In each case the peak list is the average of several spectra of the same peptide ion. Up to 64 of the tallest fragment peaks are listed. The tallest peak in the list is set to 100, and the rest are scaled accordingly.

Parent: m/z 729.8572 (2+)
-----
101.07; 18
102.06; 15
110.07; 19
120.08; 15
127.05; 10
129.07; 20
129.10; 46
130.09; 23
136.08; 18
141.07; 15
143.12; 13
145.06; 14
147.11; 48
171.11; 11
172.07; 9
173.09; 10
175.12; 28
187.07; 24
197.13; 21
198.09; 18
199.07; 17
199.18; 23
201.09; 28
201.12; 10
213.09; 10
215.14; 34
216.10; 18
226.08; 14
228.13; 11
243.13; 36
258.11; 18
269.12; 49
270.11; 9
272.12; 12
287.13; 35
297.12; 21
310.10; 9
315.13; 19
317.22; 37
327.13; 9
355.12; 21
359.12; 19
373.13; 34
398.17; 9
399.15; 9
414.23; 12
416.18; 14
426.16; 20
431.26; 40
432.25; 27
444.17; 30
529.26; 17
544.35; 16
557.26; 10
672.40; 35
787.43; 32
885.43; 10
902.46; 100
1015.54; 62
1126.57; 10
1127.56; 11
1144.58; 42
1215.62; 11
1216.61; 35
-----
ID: AN[Deamidated]GAEIDDGAINGIK (almost certain)
Elemental formula: C60H99N17O25 | Bond coverage: 11 of 14 | Protein: PTS system mannose-specific EIID component (manZ, P69805) | Residues: 94-108 | Species: Escherichia coli | Order taken from the database: A1-N2, G9-A10, G13-I14
Fragment matches: 101.07 int(GA-CO); 102.06 E immonium; 129.07 int(GA); 129.10 y1-H2O+; 130.09 y1-NH3+; 143.12 int(GI-CO); 147.11 y1+; 171.11 int(GI); 172.07 int(NG); 173.09 int(AE-CO); 187.07 b2+; 201.09 int(AE); 215.14 int(EI-CO); 216.10 a3+; 226.08 b3-H2O+; 228.13 int(IN); 243.13 int(EI); 258.11 int(GAE); 287.13 a4+; 297.12 b4-H2O+; 315.13 b4+; 317.22 y3+; 359.12 int(DDGA); 373.13 int(N[Deamidated]GAE); 414.23 y4-NH3+; 416.18 a5+; 426.16 b5-H2O+; 431.26 y4+; 444.17 b5+; 529.26 a6+; 544.35 y5+; 557.26 b6+; 672.40 y7+; 787.43 y8+; 885.43 y9-NH3+; 902.46 y9+; 1015.54 y10+; 1126.57 y11-H2O+; 1127.56 y11-NH3+; 1144.58 y11+; 1215.62 y12+

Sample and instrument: Sample source (organism): Escherichia coli. Fragmentation was done with HCD.